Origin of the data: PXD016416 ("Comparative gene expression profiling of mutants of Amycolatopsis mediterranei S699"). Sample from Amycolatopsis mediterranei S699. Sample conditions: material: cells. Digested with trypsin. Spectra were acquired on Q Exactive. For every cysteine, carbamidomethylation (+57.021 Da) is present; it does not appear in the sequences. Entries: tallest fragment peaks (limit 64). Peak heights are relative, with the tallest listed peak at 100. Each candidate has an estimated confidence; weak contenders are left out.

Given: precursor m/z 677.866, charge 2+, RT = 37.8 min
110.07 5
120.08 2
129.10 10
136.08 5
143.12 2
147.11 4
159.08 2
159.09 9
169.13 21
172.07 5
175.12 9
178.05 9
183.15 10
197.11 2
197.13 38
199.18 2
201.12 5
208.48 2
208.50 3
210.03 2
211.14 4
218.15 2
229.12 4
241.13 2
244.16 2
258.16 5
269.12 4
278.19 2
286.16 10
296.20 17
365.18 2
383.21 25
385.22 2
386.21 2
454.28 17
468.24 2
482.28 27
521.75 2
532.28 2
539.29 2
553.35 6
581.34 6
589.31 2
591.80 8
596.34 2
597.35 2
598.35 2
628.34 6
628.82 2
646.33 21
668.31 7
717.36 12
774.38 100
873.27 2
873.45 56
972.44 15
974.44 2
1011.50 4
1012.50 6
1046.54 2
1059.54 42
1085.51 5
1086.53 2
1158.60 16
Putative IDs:
1. VPVWVGAGGGAASAR	99%
Modified residues: none
Calculated mass: 1353.7153 Da
Intensity explained: 76%
Backbone bonds with an ion: 10 of 14
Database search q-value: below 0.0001
Protein: Probable 5-dehydro-4-deoxyglucarate dehydratase (RAM_30640, A0A9R0P1J7)
Position in protein: 77-91
Protein's organism: Amycolatopsis mediterranei
Order not shown by the fragments: G10-A14
Peak annotations: 175.12 y1, 532.28 y6, 589.31 y7, 646.33 y8, 717.36 y9, 774.38 y10, 873.45 y11, 1059.54 y12, 1158.60 y13, 628.34 y14 2+, 197.13 b2, 296.20 b3, 482.28 b4, 581.34 b5, 386.21 y4-H2O, 521.75 y12-NH3 2+, 278.19 b3-H2O, 169.13 a2, 454.28 a4, 553.35 a5, 159.08 int. AS, 172.07 int. GGG, 258.16 int. VW-CO, 286.16 int. VW, 383.21 int. PVW, 385.22 int. VWV, 539.29 int. PVWVG, 159.09 immonium W